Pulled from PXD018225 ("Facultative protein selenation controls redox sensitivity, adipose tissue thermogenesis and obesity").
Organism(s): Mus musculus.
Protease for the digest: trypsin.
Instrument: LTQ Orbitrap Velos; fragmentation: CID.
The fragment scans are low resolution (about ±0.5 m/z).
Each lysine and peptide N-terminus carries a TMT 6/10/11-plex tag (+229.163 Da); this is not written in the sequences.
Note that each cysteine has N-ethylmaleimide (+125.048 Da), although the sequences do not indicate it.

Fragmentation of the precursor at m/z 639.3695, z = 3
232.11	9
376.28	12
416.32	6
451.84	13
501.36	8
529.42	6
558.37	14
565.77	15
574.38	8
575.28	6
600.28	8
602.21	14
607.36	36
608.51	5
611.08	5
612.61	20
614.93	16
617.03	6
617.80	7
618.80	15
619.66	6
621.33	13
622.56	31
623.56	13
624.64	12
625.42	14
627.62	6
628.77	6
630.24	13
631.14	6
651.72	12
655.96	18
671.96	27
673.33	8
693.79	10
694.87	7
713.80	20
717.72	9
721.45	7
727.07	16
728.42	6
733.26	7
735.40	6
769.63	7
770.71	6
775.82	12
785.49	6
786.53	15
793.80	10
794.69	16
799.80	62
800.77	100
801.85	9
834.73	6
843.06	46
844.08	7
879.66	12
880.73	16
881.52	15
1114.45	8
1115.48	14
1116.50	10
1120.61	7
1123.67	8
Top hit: DKAEVELVVQDGR - very high
Modifications: only the fixed ones | Chemical formula: C77[13C]8H144N20[15N]2O27 | Precursor error: +4.5 ppm | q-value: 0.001 | Taxon: Mus musculus | Residues whose order the peaks leave open: D1-K2, A3-E4, G12-R13
Fragment matches:
ion	m/z
y2	232.11
y5	574.38
y6	673.33
y11(2+)	607.36
b4(2+)	451.84
b5(2+)	501.36
b6(2+)	565.77
b7(2+)	622.56
b8(2+)	671.96
b9(2+)	721.45
b10(2+)	785.49
b11(2+)	843.06
y7 or y12(2+)	786.53